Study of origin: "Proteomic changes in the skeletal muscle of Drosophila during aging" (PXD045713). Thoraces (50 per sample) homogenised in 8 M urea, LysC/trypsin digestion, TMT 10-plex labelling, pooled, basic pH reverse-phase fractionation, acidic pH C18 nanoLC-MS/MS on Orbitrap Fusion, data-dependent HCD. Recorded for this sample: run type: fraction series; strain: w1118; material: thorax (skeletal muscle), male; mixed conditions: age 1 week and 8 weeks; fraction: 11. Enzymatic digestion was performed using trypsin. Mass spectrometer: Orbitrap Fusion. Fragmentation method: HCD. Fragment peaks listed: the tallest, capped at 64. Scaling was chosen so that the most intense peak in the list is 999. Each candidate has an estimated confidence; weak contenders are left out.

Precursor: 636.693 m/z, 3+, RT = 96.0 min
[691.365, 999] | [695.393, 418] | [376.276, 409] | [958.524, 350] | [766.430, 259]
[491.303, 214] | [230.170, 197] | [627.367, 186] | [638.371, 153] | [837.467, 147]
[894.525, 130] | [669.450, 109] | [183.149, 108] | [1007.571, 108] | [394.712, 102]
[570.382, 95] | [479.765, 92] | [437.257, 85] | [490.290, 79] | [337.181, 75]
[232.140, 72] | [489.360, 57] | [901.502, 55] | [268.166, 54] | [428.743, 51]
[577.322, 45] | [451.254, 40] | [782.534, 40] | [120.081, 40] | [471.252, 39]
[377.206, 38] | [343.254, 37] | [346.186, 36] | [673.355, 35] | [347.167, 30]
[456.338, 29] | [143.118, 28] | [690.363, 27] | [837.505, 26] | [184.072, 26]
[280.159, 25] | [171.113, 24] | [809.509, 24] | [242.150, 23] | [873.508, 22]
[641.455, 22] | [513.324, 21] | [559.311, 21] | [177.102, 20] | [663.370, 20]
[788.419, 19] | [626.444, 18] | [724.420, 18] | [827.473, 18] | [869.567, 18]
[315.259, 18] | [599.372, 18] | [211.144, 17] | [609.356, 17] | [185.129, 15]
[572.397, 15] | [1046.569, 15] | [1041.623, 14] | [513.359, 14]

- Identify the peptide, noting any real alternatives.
  * [TMT6plex]-M[Oxidation]LSNPIGIAAGFDK[TMT6plex] - 99%

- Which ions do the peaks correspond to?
  F immonium at 120.08 | int IG-CO at 143.12 | int IG at 171.11 | int PI-CO at 183.15 | int IA at 185.13 | int PI at 211.14 | whole tag at 230.17 | int GIA at 242.15 | int PIG at 268.17 | y(1) at 376.28 | b(1) at 377.21 | b(2) at 490.29 | y(2) at 491.30 | b(3)-CH4SO at 513.32 | b(3)-H2O at 559.31 | b(3) at 577.32 | y(10)^2 at 609.36 | b(4)-CH4SO at 627.37 | y(3) at 638.37 | a(4) at 663.37 | b(4)-H2O at 673.36 | b(4) at 691.37 | y(4) at 695.39 | b(5)-CH4SO at 724.42 | y(5) at 766.43 | b(5) at 788.42 | y(6) at 837.47 | b(6)-CH4SO at 837.51 | a(6) at 873.51 | b(7)-CH4SO at 894.53 | b(6) at 901.50 | b(7) at 958.52 | y(8) at 1007.57